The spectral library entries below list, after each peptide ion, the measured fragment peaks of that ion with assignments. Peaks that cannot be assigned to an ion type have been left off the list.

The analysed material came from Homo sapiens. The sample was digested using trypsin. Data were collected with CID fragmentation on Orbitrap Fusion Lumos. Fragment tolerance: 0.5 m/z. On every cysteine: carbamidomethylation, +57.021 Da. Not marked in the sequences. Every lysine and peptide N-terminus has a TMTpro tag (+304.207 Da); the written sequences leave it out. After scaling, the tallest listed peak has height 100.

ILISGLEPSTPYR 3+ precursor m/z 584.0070
360.79 42 y6²⁺
418.35 3 b1
425.36 7 y7²⁺
435.30 9 y3
451.40 62 b6²⁺
515.96 90 b7²⁺
531.39 4 b2
536.26 5 y4
564.42 6 b8²⁺
623.38 3 y5
644.54 19 b3
645.54 4 b3 13C
720.41 100 y6
721.44 32 y6 13C
731.61 7 b4
788.64 23 b5
789.62 7 b5 13C
849.45 12 y7
850.49 3 y7 13C
901.71 7 b6
1030.76 24 b7
1031.76 9 b7 13C
Match confidence: firm, 99%

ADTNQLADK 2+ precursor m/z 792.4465
376.30 14 b1
433.28 4 y1-H2O
451.36 74 y1
491.31 45 b2
492.29 5 b2 13C
566.36 26 y2
592.38 8 b3
637.43 34 y3
706.40 13 b4
750.50 19 y4
783.45 29 prec-H2O²⁺
834.49 23 b5
835.42 5 b5 13C
861.46 5 y5-NH3
878.52 6 y5
947.51 36 b6
948.46 7 b6 13C
992.58 8 y6
1018.59 24 b7
1019.61 8 b7 13C
1093.69 61 y7
1094.71 16 y7 13C
1116.56 6 b8-NH3
1133.60 100 b8
1208.67 19 y8
1209.60 5 y8 13C
Match confidence: firm, 99%

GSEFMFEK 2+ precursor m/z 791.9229
451.40 100 y1
578.43 76 b3
580.39 63 y2
725.48 66 b4
727.46 89 y3
782.94 87 prec-H2O²⁺
856.58 71 b5
858.49 40 y4
1003.59 49 b6
1004.64 24 b6 13C
1005.64 76 y5
1006.46 22 y5 13C
1132.65 85 b7
1133.48 48 b7 13C
1221.59 22 y7
Match confidence: firm, 99%

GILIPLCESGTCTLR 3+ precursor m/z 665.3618
389.29 4 y3
536.39 4 b7²⁺
542.24 3 y9²⁺
549.32 6 y4
588.45 14 b3
638.37 23 y11-H2O²⁺
644.37 13 b9²⁺
647.37 68 y11²⁺
650.39 9 y5
701.59 100 b4
702.60 20 b4 13C
707.43 14 y6
708.48 3 y6 13C
723.48 8 b11²⁺
776.45 4 y7-H2O
794.47 16 y7
795.40 3 y7 13C
901.57 13 b14-H2O²⁺
905.47 4 y8-H2O
910.51 5 b14²⁺
911.77 5 b6
912.64 3 b6 13C
923.47 6 y8
1065.55 3 y9-H2O
1083.54 4 y9
1293.64 5 y11
1294.63 4 y11 13C
Match confidence: firm, 99%